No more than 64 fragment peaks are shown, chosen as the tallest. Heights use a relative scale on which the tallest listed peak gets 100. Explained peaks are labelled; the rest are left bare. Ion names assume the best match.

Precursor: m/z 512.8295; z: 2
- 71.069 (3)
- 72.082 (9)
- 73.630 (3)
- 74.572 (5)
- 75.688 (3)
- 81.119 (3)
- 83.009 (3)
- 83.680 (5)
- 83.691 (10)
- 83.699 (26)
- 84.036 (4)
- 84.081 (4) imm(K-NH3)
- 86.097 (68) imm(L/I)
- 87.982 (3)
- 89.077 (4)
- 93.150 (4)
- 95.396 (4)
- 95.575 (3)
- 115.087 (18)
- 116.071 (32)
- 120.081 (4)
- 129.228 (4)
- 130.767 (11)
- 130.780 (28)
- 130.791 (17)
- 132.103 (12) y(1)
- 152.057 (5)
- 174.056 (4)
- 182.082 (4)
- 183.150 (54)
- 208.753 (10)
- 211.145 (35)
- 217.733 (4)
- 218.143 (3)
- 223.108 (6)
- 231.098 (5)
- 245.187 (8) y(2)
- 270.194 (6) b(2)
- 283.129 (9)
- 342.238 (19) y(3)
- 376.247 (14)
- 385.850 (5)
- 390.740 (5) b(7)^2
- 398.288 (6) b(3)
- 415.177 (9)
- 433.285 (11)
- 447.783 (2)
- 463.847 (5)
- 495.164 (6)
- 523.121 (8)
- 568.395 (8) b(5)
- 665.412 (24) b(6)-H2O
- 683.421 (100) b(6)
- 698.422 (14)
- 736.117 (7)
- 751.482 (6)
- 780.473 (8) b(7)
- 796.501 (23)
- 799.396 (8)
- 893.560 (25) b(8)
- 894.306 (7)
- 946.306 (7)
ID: RIKIGDPLL, probability 99%
Formula: C47H85N13O12; Theoretical neutral mass: 1023.6441 Da; Protein: 4-trimethylaminobutyraldehyde dehydrogenase (ALDH9A1, P49189); Order not fixed by the main ion series: R1-I2, I4-G5

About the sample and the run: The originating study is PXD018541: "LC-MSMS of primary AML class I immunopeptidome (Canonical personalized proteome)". Sample from Homo sapiens. About 98 million thawed leukemic blasts were snap-frozen. MHC class I peptides were immunopurified and analysed by label-free LC-MS/MS on a Q Exactive HF, mostly in two technical replicates per sample. Sample details: material: leukemic blasts; clinical group: acute myeloid leukemia; extract: MHC class I peptides. Take into account that no protease digestion was applied to these peptides. Mass spectrometer used: Q Exactive HF.